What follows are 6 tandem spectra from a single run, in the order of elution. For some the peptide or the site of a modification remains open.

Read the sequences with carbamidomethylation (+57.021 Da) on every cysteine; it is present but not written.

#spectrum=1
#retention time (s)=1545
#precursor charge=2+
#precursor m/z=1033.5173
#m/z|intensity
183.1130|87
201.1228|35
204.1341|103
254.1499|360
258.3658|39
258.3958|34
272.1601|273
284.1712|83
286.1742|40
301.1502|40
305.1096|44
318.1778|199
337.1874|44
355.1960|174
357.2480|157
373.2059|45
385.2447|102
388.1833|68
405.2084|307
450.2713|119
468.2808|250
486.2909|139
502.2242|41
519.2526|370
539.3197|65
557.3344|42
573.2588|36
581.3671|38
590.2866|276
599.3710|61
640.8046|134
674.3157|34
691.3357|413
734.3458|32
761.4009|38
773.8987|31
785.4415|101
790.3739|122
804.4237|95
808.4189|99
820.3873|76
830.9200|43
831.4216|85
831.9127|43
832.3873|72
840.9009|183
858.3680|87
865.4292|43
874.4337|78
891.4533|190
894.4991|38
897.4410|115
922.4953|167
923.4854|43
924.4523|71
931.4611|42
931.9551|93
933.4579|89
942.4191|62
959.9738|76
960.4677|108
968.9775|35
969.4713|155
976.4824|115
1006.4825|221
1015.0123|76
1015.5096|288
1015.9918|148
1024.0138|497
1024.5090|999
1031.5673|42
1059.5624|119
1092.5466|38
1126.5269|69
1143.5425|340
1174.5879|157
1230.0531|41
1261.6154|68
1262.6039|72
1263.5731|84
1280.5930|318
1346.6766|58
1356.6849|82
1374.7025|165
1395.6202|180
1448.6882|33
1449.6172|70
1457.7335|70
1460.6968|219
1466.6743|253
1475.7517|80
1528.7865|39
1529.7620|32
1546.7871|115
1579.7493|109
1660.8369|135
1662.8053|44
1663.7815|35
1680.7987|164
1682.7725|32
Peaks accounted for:
204.1341 → y2
318.1778 → y3
405.2084 → y4
519.2526 → y5
590.2866 → y6
691.3357 → y7
804.4237 → y8
891.4533 → y9
1006.4825 → y10
1143.5425 → y11
1280.5930 → y12
640.8046 → y12^2+
1395.6202 → y13
1466.6743 → y14
1579.7493 → y15
790.3739 → y15^2+
1680.7987 → y16
840.9009 → y16^2+
897.4410 → y17^2+
976.4824 → y19^2+
201.1228 → b2
272.1601 → b3
385.2447 → b4
486.2909 → b5
599.3710 → b6
785.4415 → b8
922.4953 → b9
1059.5624 → b10
1174.5879 → b11
1261.6154 → b12
1374.7025 → b13
1475.7517 → b14
1546.7871 → b15
773.8987 → b15^2+
1660.8369 → b16
830.9200 → b16^2+
874.4337 → b17^2+
931.4611 → b18^2+
959.9738 → b19^2+
301.1502 → y3-NH3
388.1833 → y4-NH3
502.2242 → y5-NH3
573.2588 → y6-NH3
674.3157 → y7-NH3
1126.5269 → y11-NH3
1262.6039 → y12-H2O
1263.5731 → y12-NH3
1449.6172 → y14-NH3
1662.8053 → y16-H2O
1663.7815 → y16-NH3
832.3873 → y16-NH3^2+
924.4523 → y18-NH3^2+
183.1130 → b2-H2O
254.1499 → b3-H2O
468.2808 → b5-H2O
581.3671 → b6-H2O
1356.6849 → b13-H2O
1457.7335 → b14-H2O
1528.7865 → b15-H2O
865.4292 → b17-H2O^2+
357.2480 → a4
894.4991 → a9
1031.5673 → a10
1024.0138 → parent-H2O^2+
1024.5090 → parent-NH3^2+
286.1742 → internal AIT
373.2059 → internal SAIT
831.4216 → b16^2+ isotope
931.9551 → b18^2+ isotope
960.4677 → b19^2+ isotope
What it could be:
1. ISAITLADHHDSITANSNGK via the M+1 peak, 99%
Modifications: none; Elemental formula: C86H141N27O32; Calculated mass: 2064.0236 Da; Bond coverage: 19 of 19

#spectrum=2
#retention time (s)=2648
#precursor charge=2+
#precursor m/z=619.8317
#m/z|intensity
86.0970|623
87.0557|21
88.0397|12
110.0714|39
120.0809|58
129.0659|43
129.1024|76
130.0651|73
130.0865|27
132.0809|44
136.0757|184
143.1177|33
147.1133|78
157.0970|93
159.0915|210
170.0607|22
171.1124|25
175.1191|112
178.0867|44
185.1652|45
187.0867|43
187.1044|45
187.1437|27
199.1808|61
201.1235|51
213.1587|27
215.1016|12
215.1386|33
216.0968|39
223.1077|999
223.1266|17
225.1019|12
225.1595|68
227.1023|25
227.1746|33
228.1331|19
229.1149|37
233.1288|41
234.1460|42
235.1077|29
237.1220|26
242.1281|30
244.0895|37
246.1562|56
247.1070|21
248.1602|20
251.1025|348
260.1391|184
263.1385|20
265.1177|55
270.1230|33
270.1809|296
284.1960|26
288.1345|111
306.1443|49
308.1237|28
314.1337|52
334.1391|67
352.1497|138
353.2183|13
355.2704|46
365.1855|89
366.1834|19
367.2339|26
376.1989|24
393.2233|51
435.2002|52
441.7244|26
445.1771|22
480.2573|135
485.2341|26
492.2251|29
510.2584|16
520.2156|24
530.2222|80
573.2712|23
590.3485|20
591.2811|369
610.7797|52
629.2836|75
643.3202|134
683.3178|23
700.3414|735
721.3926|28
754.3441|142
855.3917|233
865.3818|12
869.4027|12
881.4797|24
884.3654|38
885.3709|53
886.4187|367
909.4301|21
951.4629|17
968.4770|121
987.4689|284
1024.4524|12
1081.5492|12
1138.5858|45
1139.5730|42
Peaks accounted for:
147.1133 → y1
365.1855 → y3
591.2811 → y5
754.3441 → y6
855.3917 → y7
968.4770 → y8
1138.5858 → y10
157.0970 → b2
270.1809 → b3
130.0865 → y1-NH3
573.2712 → y5-H2O
129.1024 → a2
284.1960 → internal GLL
314.1337 → internal PES
445.1771 → internal PESM
86.0970 → imm(L/I)
136.0757 → imm(Y)
What it could be:
1. VGLLTYPESMK via the M+1 peak, 99%
Modifications: none; Elemental formula: C56H92N12O17S; Calculated mass: 1236.6424 Da; Bond coverage: 8 of 10

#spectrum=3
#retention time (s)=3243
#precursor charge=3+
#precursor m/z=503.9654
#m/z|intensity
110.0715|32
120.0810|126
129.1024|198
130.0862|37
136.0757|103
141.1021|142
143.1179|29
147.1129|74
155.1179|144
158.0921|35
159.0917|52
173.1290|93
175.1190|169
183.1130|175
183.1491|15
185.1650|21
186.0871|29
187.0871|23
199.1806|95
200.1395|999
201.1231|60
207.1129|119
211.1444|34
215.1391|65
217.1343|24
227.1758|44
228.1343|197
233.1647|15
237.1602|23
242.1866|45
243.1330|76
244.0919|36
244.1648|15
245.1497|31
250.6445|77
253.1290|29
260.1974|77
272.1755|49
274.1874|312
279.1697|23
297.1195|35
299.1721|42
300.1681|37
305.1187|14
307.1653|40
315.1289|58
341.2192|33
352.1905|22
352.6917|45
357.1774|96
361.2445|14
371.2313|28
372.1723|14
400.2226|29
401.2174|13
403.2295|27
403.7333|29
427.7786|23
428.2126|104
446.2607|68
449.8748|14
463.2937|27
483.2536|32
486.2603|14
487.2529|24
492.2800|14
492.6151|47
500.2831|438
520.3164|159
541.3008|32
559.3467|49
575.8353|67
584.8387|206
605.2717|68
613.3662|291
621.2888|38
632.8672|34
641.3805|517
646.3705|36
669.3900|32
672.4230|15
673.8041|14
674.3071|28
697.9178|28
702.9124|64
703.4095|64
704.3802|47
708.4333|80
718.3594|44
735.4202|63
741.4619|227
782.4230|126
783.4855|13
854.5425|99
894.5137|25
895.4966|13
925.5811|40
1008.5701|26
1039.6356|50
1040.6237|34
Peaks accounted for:
175.1190 → y1
274.1874 → y2
403.2295 → y3
500.2831 → y4
250.6445 → y4^2+
613.3662 → y5
741.4619 → y6
371.2313 → y6^2+
854.5425 → y7
427.7786 → y7^2+
925.5811 → y8
463.2937 → y8^2+
1039.6356 → y9
520.3164 → y9^2+
584.8387 → y10^2+
641.3805 → y11^2+
697.9178 → y12^2+
228.1343 → b2
341.2192 → b3
158.0921 → y1-NH3
483.2536 → y4-NH3
575.8353 → y10-H2O^2+
632.8672 → y11-NH3^2+
200.1395 → a2
183.1491 → internal LP-CO
186.0871 → internal NA
199.1806 → internal IL-CO
211.1444 → internal LP
215.1391 → internal LE-CO
227.1758 → internal IL
242.1866 → internal LK
243.1330 → internal LE
244.0919 → internal EN
297.1195 → internal ENA-H2O
299.1721 → internal NAL
315.1289 → internal ENA
357.1774 → internal LEN
428.2126 → internal LENA
What it could be:
1. NILENALKLPEVR via the M+1 peak, 99%
Modifications: none; Elemental formula: C67H117N19O20; Calculated mass: 1507.8722 Da; Bond coverage: 12 of 12

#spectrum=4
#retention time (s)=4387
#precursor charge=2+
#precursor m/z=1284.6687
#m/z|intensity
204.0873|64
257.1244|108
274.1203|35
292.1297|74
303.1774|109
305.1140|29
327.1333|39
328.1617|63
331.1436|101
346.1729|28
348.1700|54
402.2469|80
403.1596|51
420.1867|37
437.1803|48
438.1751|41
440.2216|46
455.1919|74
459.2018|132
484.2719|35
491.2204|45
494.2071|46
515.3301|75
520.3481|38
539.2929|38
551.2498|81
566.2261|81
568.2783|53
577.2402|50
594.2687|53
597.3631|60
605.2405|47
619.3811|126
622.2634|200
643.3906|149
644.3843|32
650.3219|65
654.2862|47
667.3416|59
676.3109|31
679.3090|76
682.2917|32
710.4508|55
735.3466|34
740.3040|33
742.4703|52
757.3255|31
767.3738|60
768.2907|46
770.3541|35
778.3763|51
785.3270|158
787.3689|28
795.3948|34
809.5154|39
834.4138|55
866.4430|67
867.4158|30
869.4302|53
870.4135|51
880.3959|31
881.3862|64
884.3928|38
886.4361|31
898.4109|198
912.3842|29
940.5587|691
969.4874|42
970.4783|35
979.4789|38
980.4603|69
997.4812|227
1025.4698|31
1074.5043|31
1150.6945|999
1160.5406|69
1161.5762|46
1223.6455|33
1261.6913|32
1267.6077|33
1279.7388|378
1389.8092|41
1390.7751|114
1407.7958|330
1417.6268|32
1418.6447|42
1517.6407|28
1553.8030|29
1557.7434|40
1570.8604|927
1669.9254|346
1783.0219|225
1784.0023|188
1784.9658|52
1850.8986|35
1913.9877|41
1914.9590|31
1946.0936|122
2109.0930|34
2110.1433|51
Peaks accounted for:
303.1774 → y2
402.2469 → y3
515.3301 → y4
643.3906 → y5
940.5587 → y8
1150.6945 → y10
1279.7388 → y11
1407.7958 → y12
1570.8604 → y13
1669.9254 → y14
1783.0219 → y15
331.1436 → b3
459.2018 → b4
622.2634 → b5
785.3270 → b6
898.4109 → b7
997.4812 → b8
1160.5406 → b9
1390.7751 → y12-NH3
605.2405 → b5-NH3
880.3959 → b7-H2O
881.3862 → b7-NH3
979.4789 → b8-H2O
980.4603 → b8-NH3
594.2687 → a5
870.4135 → a7
969.4874 → a8
257.1244 → internal QQ
292.1297 → internal QY
327.1333 → internal YY
328.1617 → internal AQQ
420.1867 → internal QQY
440.2216 → internal YYL
455.1919 → internal QYY
568.2783 → internal QYYL
What it could be:
1. MAQQYYLVYQEPIPTVQLVQR via the M+1 peak, 99%
Modifications: none; Elemental formula: C118H183N29O33S; Calculated mass: 2566.3254 Da; Bond coverage: 14 of 20

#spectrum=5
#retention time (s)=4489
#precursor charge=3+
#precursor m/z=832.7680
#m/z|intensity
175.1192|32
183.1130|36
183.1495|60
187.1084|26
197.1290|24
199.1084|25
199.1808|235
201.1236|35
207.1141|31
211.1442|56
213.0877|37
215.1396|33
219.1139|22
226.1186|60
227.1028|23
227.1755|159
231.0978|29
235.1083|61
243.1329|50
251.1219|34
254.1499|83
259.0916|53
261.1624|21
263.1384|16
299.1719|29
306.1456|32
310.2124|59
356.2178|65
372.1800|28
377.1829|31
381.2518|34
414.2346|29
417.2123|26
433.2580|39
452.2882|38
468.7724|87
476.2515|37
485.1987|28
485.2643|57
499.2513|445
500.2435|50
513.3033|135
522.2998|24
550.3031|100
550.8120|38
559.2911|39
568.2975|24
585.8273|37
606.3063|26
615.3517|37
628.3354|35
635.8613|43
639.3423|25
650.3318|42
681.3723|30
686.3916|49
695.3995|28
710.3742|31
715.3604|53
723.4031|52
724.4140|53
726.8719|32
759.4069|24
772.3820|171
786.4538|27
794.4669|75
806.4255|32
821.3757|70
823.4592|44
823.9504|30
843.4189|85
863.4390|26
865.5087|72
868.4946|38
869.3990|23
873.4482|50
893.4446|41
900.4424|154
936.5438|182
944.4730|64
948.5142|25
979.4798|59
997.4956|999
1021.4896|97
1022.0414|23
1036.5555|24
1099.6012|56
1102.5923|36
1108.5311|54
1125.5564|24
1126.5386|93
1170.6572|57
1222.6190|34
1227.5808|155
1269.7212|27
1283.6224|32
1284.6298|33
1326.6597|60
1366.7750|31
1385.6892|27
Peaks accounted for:
414.2346 → y4
513.3033 → y5
628.3354 → y6
715.3604 → y7
772.3820 → y8
843.4189 → y9
900.4424 → y10
997.4956 → y11
499.2513 → y11^2+
1126.5386 → y12
1227.5808 → y13
1326.6597 → y14
227.1755 → b2
356.2178 → b3
485.2643 → b4
695.3995 → b6
794.4669 → b7
865.5087 → b8
936.5438 → b9
1099.6012 → b10
1170.6572 → b11
1269.7212 → b12
199.1084 → y4-NH3^2+
979.4798 → y11-H2O
1108.5311 → y12-H2O
199.1808 → a2
183.1130 → internal VT-H2O
183.1495 → internal PL-CO
201.1236 → internal VT
207.1141 → internal AY-CO
211.1442 → internal PL
213.0877 → internal TE-H2O
215.1396 → internal IE-CO
226.1186 → internal PGA
227.1028 → internal EP
231.0978 → internal TE
235.1083 → internal AY
243.1329 → internal IE
259.0916 → internal EE
306.1456 → internal AAY
310.2124 → internal PLV
372.1800 → internal IEE
377.1829 → internal AAYA
381.2518 → internal PLVA
452.2882 → internal PLVAA
485.1987 → internal PGAGSD
615.3517 → internal PLVAAY
What it could be:
1. LIEEPLVAAYAVTEPGAGSDVN(-nh3)GLK, 70%

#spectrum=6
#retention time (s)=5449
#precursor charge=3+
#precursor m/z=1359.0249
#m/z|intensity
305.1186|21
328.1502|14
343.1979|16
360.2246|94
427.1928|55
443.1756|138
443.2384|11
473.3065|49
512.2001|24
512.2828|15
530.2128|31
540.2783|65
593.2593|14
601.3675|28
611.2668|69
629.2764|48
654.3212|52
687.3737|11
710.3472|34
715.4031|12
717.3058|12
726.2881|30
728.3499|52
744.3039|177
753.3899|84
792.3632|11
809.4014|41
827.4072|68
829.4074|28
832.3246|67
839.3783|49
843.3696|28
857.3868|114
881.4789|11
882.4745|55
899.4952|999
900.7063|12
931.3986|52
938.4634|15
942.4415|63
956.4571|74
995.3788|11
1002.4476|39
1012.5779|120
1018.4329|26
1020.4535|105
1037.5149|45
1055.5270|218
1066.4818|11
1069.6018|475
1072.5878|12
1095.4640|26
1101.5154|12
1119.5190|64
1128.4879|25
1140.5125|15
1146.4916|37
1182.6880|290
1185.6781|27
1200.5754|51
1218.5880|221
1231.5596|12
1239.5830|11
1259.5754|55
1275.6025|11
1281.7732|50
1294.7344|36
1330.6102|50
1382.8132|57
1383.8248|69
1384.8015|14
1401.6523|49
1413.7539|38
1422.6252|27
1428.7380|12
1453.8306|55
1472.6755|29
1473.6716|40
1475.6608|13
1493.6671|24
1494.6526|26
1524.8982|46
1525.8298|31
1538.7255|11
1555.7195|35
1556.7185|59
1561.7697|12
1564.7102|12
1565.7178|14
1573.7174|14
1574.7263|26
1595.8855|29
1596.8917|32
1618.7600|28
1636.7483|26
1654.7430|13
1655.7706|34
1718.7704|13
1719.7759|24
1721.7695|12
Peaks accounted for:
360.2246 → y3
473.3065 → y4
601.3675 → y5
715.4031 → y6
899.4952 → y8
1012.5779 → y9
1069.6018 → y10
1182.6880 → y11
1281.7732 → y12
1382.8132 → y13
1453.8306 → y14
1524.8982 → y15
1595.8855 → y16
728.3499 → b7
827.4072 → b8
942.4415 → b9
1055.5270 → b10
1218.5880 → b11
343.1979 → y3-NH3
881.4789 → y8-H2O
882.4745 → y8-NH3
710.3472 → b7-H2O
809.4014 → b8-H2O
1037.5149 → b10-H2O
1200.5754 → b11-H2O
328.1502 → internal PTE
427.1928 → internal PSNQ
443.1756 → internal PTED
530.2128 → internal PTEDS
540.2783 → internal PSNQI
629.2764 → internal PTEDSV
654.3212 → internal PSNQIN
717.3058 → internal PSSQWM
1383.8248 → y13 isotope
1596.8917 → y16 isotope
What it could be:
1. VVPTEDSVDIYPSSQWMDVSQLAAATVLGIPSNQINVK via the M+3 peak, 55%
2. VVPTEDSVDIYPSSQ(deam)WMDVSQLAAATVLGIPSNQINVK via the M+2 peak, 25%
3. VVPTEDSVDIYPSSQWMDVSQ(deam)LAAATVLGIPSNQINVK via the M+2 peak, 10%

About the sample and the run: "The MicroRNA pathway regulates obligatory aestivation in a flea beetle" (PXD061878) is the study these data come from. The biological material was derived from Psylliodes chrysocephalus. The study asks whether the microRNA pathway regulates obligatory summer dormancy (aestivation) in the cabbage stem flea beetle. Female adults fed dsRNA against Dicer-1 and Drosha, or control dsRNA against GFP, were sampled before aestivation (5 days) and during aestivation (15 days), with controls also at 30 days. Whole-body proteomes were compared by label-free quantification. The sample: material: whole body, adult females (pool of 4). The sample was digested using trypsin. For these measurements the instrument was Q Exactive and fragmentation was done by HCD.